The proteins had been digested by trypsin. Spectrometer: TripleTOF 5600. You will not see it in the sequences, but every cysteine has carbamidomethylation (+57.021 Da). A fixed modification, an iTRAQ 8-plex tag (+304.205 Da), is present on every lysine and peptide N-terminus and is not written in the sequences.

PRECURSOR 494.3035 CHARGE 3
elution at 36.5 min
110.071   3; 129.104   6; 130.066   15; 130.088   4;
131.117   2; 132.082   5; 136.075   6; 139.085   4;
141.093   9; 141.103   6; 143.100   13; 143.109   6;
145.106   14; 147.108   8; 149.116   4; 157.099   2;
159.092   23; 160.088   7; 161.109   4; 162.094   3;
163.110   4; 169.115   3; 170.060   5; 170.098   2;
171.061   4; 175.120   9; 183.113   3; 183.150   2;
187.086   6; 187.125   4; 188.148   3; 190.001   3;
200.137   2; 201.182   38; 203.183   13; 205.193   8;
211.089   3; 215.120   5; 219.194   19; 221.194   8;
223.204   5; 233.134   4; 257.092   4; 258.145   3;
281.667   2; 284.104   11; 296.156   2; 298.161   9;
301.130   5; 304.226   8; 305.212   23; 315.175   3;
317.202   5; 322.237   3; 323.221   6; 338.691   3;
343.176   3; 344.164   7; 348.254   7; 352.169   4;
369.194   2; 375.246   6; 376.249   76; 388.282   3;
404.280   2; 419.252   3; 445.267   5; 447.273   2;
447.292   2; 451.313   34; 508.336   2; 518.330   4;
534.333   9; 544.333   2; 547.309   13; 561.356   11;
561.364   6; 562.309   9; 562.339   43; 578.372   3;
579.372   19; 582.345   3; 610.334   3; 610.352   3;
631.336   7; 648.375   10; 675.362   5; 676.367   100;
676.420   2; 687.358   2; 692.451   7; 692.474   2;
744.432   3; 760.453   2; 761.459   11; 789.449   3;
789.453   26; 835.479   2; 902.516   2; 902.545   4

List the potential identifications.
1. AWNLLQK - 99%

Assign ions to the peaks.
{"immonium W": 159.092, "WN internal": 301.130, "cleaved tag": 305.212, "a(1)": 348.254, "b(1)": 376.249, "y(1)": 451.313, "a(2)": 534.333, "y(2)-H2O": 561.364, "b(2)": 562.339, "y(2)": 579.372, "a(3)": 648.375, "b(3)": 676.367, "y(3)": 692.451, "a(4)": 761.459, "b(4)": 789.453, "b(5)": 902.545}

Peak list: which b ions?
b1, b2, b3, b4 and b5.

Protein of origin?
Bifunctional coenzyme A synthase (Coasy, Q9DBL7), residues 547 to 553.